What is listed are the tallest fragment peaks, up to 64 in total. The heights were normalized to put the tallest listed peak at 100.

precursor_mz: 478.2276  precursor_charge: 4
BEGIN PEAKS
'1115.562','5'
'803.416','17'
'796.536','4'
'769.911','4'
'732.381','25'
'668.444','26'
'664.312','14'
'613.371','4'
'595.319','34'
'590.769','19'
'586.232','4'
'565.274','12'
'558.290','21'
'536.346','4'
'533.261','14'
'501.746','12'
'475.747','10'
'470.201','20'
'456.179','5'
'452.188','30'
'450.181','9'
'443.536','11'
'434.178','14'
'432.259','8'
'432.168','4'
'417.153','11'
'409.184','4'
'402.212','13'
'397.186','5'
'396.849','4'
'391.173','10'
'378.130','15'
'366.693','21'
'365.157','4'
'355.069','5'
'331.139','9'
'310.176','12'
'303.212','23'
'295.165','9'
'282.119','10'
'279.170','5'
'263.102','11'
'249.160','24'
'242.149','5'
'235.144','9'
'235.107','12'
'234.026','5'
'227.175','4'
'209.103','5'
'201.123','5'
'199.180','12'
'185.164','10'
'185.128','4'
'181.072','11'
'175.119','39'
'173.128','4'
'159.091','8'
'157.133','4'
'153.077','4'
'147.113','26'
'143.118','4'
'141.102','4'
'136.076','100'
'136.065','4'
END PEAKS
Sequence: (+43.01)-HTTSIFDDFAHYEKR, 99%
Formula: C85H120N24O27 | Calculated monoisotopic mass: 1908.8755 Da | Mass error: +3.0 ppm | Share of listed intensity explained: 60% | Cleavages seen: 13 of 14 | Residues whose order the peaks leave open: T3-S4
Peak assignments:
Y immonium	136.076
y1	175.119
y4	595.319
b4-H2O	452.188
y5	732.381
y2	303.212
y5++	366.693
b4	470.201
y9++	590.769
y6	803.416
int(FDD)	378.130
y8++	533.261
y10++	664.312
y6++	402.212
b5-H2O	565.274
int(FD-CO)	235.107
int(FD)	263.102
b1	181.072
y7++	475.747
b2	282.119
y3	432.259
int(SI)	201.123
int(AH)	209.103
b3-H2O	365.157
a1	153.077
int(SI-CO)	173.128

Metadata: Species: Homo sapiens. Sample conditions: material: lung tissue; clinical group: lung squamous cell carcinoma tumor; method: label-free LC-MS/MS, Q Exactive, basic reversed-phase fractionation; fraction: bRPLC fraction 07. Enzyme: trypsin. The data were collected using HCD fragmentation.